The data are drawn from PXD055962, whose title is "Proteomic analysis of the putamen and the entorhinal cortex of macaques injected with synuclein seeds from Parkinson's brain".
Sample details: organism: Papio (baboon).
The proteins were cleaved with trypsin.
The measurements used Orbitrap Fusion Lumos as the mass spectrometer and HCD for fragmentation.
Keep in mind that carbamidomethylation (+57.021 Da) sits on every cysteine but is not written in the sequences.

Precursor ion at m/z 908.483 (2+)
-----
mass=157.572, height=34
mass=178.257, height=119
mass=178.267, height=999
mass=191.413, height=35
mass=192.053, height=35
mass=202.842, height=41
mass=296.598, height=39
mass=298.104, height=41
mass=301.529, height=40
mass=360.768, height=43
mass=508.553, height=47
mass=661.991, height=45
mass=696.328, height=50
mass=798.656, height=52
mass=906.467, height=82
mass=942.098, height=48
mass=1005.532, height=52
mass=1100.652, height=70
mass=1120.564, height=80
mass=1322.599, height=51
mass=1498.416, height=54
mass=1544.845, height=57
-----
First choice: IIQGQGVDVPLSETGFR (confidence 0.90)
Elemental formula: C80H130N22O26 | Order not fixed by the main ion series: I1-V7, P10-L11, S12-R17
Assigned peaks: y6 at 696.33; y8 at 906.47; y9 at 1005.53; y10 at 1120.56